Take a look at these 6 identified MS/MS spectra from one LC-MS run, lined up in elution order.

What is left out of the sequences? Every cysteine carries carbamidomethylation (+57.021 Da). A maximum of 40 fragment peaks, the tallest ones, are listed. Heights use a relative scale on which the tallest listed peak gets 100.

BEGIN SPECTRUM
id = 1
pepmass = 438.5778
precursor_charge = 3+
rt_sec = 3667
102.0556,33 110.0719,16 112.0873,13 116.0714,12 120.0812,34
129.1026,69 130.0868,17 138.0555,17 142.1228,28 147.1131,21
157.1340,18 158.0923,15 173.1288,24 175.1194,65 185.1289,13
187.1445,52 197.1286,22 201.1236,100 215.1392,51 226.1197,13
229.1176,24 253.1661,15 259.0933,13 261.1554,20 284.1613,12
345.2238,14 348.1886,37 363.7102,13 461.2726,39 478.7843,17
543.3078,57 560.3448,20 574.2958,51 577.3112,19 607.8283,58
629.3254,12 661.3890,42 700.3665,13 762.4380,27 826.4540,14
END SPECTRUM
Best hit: VEEILRPSSQR
How sure: 99%
PTMs: none | Calculated mass: 1312.7099 Da | Precursor mass error: +1.3 ppm | Matched intensity: 39% | Order taken from the database: I4-R6, P7-Q10
Matched peaks: y1 175.1194; y5 574.2958; y8++ 478.7843; y9++ 543.3078; y10++ 607.8283; b2 229.1176; y1-NH3 158.0923; y7-NH3 826.4540; a2 201.1236; immonium E 102.0556; immonium R-NH3 112.0873

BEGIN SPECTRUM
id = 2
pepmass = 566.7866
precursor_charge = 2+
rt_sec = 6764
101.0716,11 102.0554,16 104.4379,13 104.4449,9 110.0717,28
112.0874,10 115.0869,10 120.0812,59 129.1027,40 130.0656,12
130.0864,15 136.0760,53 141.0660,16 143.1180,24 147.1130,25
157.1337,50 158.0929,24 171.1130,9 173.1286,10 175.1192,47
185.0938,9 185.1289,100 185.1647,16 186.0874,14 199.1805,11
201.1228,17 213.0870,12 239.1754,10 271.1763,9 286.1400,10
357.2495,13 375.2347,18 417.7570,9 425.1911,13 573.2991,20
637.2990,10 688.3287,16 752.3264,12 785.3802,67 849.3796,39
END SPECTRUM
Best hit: LAVPDM[Oxidation]DSLR
How sure: 99%
PTMs: oxidation on M6 | Calculated mass: 1131.5594 Da | Precursor mass error: -0.7 ppm | Matched intensity: 48% | Order taken from the database: L1-A2, M6-D7, S8-L9
Matched peaks: y1 175.1192; y3 375.2347; y5 637.2990; y6 752.3264; y7 849.3796; y7++ 425.1911; b2 185.1289; y1-NH3 158.0929; y2-NH3 271.1763; y5-CH4SO 573.2991; y6-CH4SO 688.3287; y7-CH4SO 785.3802; a2 157.1337; immonium R-NH3 112.0874

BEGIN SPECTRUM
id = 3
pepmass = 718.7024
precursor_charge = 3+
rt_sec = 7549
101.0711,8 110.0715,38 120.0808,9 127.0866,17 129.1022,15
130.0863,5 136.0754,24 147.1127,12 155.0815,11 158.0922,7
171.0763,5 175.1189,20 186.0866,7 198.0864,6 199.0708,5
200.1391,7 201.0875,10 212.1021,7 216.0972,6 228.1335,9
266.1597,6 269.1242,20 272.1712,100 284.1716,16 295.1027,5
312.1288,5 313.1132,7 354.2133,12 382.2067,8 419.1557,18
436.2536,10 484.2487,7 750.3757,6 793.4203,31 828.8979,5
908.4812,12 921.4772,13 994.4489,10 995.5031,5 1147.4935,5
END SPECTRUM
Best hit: GPNLVQLADNHSPEVVAEHK
How sure: 90%
PTMs: none | Calculated mass: 2153.0865 Da | Precursor mass error: -0.5 ppm | Matched intensity: 43% | Order taken from the database: G1-P2, V5-D9, N10-H11, S12-V16, A17-E18
Matched peaks: y1 147.1127; y2 284.1716; y4 484.2487; y9 995.5031; b2 155.0815; b3 269.1242; b4 382.2067; b9 908.4812; y1-H2O 129.1022; y1-NH3 130.0863; y2-H2O 266.1597; y7-H2O 793.4203; y15-NH3++ 828.8979; a2 127.0866; a4 354.2133; immonium Q 101.0711; immonium H 110.0715

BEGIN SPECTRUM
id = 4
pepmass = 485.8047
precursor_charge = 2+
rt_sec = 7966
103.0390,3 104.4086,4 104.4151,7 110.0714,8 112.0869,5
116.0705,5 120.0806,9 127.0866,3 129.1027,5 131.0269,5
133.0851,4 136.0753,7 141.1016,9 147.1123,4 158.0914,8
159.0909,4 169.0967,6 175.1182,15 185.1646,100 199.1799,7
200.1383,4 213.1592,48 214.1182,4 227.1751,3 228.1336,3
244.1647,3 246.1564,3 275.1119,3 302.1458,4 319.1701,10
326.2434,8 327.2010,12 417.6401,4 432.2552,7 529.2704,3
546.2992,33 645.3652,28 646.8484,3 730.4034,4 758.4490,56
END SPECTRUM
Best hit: VILVNLSGR
How sure: 99%
PTMs: none | Calculated mass: 969.5971 Da | Precursor mass error: -2.3 ppm | Matched intensity: 78% | Order taken from the database: V1-I2, S7-G8
Matched peaks: y1 175.1182; y3 319.1701; y4 432.2552; y5 546.2992; y6 645.3652; y7 758.4490; b2 213.1592; b3 326.2434; y1-NH3 158.0914; y3-NH3 302.1458; y5-NH3 529.2704; a2 185.1646; internal IL-CO 199.1799; internal NL-CO 200.1383; internal VN 214.1182; internal IL 227.1751; internal NL 228.1336; internal LVN 327.2010; immonium R-NH3 112.0869

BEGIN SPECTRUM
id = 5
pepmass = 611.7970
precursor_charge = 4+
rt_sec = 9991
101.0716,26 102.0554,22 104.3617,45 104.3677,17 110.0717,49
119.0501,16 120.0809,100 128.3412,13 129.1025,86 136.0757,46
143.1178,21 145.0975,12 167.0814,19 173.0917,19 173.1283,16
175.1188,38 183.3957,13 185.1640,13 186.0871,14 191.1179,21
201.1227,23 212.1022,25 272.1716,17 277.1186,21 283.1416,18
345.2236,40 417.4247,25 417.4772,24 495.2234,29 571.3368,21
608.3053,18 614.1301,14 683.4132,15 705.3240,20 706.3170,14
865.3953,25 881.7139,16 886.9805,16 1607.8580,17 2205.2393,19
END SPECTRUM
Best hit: DIHELQEVPNADGALHMNDIGR
How sure: 90%
PTMs: none | Calculated mass: 2443.1550 Da | Precursor mass error: +1.6 ppm | Matched intensity: 30% | Order taken from the database: D1-E4, Q6-E7, V8-H16, M17-D19, I20-G21
Matched peaks: y1 175.1188; y3 345.2236; y6 705.3240; b4 495.2234; b5 608.3053; b7 865.3953; a2 201.1227; internal PNA 283.1416; immonium Q 101.0716; immonium E 102.0554; immonium H 110.0717

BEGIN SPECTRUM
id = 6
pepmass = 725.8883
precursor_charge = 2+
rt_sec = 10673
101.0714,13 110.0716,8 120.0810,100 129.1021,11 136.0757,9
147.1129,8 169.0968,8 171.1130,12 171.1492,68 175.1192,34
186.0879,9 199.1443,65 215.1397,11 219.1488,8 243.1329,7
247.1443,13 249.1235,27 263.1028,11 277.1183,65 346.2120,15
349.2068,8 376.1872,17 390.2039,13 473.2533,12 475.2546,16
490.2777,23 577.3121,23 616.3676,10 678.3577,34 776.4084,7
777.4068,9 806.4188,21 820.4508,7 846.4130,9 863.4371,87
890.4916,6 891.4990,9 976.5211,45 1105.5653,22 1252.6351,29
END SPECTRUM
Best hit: VVFELGQTSPAFR
How sure: 99%
PTMs: none | Calculated mass: 1449.7616 Da | Precursor mass error: +0.3 ppm | Matched intensity: 89% | Order taken from the database: P10-F12
Matched peaks: y1 175.1192; y4 490.2777; y5 577.3121; y6 678.3577; y7 806.4188; y8 863.4371; y9 976.5211; y10 1105.5653; y11 1252.6351; b2 199.1443; b3 346.2120; b4 475.2546; y4-NH3 473.2533; y8-NH3 846.4130; a2 171.1492; internal PA 169.0968; internal LG 171.1130; internal GQ 186.0879; internal EL-CO 215.1397; internal VF-CO 219.1488; internal EL 243.1329; internal VF 247.1443; internal FE-CO 249.1235; internal FE 277.1183; internal VFE 376.1872; internal FEL 390.2039; immonium Q 101.0714; immonium F 120.0810

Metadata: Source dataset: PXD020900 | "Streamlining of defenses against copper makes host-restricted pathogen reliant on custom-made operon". The sample material stems from Bordetella bronchiseptica. The study examines how Bordetella species cope with copper excess. Bacteria grown in Stainer-Scholte medium with or without 2 mM CuSO4 were analysed by shotgun proteomics of soluble and insoluble fractions to find copper-induced proteins. French press lysis; ultracentrifugation into soluble and insoluble fractions; short SDS-PAGE stacking, one gel slice per sample, in-gel trypsin digestion; nanoLC C18 500 mm, 170 min gradient; Q Exactive HCD top-15 DDA. The sample: material: cells; medium: Stainer-Scholte medium. The sample was digested using trypsin. Spectra from Q Exactive.